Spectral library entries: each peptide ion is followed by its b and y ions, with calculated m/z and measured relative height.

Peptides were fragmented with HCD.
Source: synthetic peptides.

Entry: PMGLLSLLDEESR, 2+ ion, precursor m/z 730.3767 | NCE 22
229.101:17 b2
262.151:10 y2
399.206:48 b4
512.290:66 b5
520.236:14 y4
635.263:50 y5
748.347:40 y6
861.431:14 y7
940.517:12 b9
948.463:100 y8
1061.547:50 y9
1198.602:17 b11
1231.653:48 y11

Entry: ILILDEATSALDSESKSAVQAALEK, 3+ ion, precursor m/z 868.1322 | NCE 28
147.113:3 y1
227.175:100 b2
276.155:7 y2
340.259:35 b3
389.239:7 y3
453.344:3 b4
460.277:6 y4
531.314:5 y5
566.322:2 y11 2+
568.370:3 b5
659.372:6 y6
674.359:5 y13 2+
697.413:1 b6
731.873:4 y14 2+
758.441:4 y7
768.450:1 b7
788.415:6 y15 2+
823.933:7 y16 2+
829.478:4 y8
867.449:14 y17 2+
916.510:9 y9
917.973:22 y18 2+
953.492:23 y19 2+
1018.013:18 y20 2+
1044.605:3 y10
1075.527:56 y21 2+
1131.637:6 y11
1132.069:54 y22 2+
1188.611:38 y23 2+
1245.153:3 y24 2+
1260.679:3 y12
1347.711:7 y13
1462.738:7 y14
1575.822:4 y15
1646.859:2 y16
1733.892:2 y17
1834.939:1 y18

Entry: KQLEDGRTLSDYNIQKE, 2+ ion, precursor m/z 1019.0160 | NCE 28
257.161:13 b2
276.155:45 y2
370.245:7 b3
404.214:28 y3
499.287:8 b4
517.298:12 y4
614.314:36 b5
631.341:9 y5
703.849:4 b12 2+
760.871:44 b13 2+
794.404:42 y6
817.413:47 b14 2+
827.437:4 b7
881.442:86 b15 2+
890.939:13 y15 2+
909.431:5 y7
928.485:6 b8
945.489:100 b16 2+
954.969:24 y16 2+
996.463:11 y8
1041.569:10 b9
1128.601:4 b10
1210.595:5 y10
1243.628:42 b11
1406.691:9 b12
1423.718:23 y12
1520.734:13 b13
1538.745:6 y13
1633.818:35 b14
1761.877:16 b15

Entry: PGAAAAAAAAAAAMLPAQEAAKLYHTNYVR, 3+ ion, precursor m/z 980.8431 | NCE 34
155.081:28 b2
175.119:32 y1
226.119:95 b3
297.156:100 b4
368.193:73 b5
439.230:64 b6
510.267:63 b7
551.294:8 y4
581.304:48 b8
652.341:51 y5
723.378:26 b10
789.400:29 y6
794.416:24 b11
865.453:14 b12
880.958:77 y15 2+
936.490:17 b13
937.500:21 y16 2+
938.491:9 b22 2+
952.464:42 y7
1003.020:10 y17 2+
1038.538:20 y18 2+
1065.548:39 y8
1067.530:10 b14
1074.057:15 y19 2+
1109.576:12 y20 2+
1145.094:12 y21 2+
1180.613:12 y22 2+
1180.614:12 b15
1193.643:29 y9
1216.131:18 y23 2+
1251.650:10 y24 2+
1252.639:12 b27 2+
1264.680:21 y10
1335.717:23 y11
1464.759:13 y12
1592.818:14 y13
1663.855:9 y14
1760.908:89 y15
1873.992:12 y16

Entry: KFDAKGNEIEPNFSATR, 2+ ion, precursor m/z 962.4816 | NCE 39
175.119:29 y1
276.167:11 y2
276.171:11 b2
347.204:6 y3
391.198:15 b3
434.236:25 y4
462.235:8 b4
581.304:8 y5
582.288:2 y10 2+
590.330:7 b5
647.351:3 b6
695.347:4 y6
731.868:2 y13 2+
761.394:2 b7
792.400:100 y7
890.437:3 b8
898.434:2 y16 2+
921.442:24 y8
1034.526:27 y9
1132.563:2 b10
1163.569:12 y10
1277.612:8 y11
1334.634:30 y12
1462.729:4 y13